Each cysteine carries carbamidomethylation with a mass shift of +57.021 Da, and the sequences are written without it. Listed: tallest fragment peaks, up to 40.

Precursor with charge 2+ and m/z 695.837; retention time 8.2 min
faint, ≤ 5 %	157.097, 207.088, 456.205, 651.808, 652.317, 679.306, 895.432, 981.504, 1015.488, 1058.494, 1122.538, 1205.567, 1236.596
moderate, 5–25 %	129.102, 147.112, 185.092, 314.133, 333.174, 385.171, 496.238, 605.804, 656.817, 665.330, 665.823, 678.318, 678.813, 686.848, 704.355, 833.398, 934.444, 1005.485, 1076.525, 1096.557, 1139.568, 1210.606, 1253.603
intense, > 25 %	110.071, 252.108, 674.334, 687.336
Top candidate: HNGTGGK[Carbamyl]SIYGEK (confidence 60%) or something unlisted (confidence 40%)
Fragment assignments:
110.07 immonium H
687.34 parent-NH3^2
252.11 b2
1139.57 y11
496.24 y4
1253.60 y12
333.17 y3
147.11 y1
129.10 y1-H2O
895.43 b9
1122.54 y11-NH3
1236.60 y12-NH3
981.50 y9
1058.49 b10

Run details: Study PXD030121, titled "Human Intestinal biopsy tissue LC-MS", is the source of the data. The sample was obtained from Homo sapiens. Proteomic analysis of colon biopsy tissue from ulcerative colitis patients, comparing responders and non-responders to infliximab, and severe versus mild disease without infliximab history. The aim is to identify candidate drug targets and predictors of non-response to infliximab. Sample conditions: material: colon biopsy tissue; clinical group: severe ulcerative colitis; treatment: none (no infliximab history). Proteins were cut into peptides with trypsin. The spectra come from Orbitrap Exploris 480, and fragmentation was by HCD.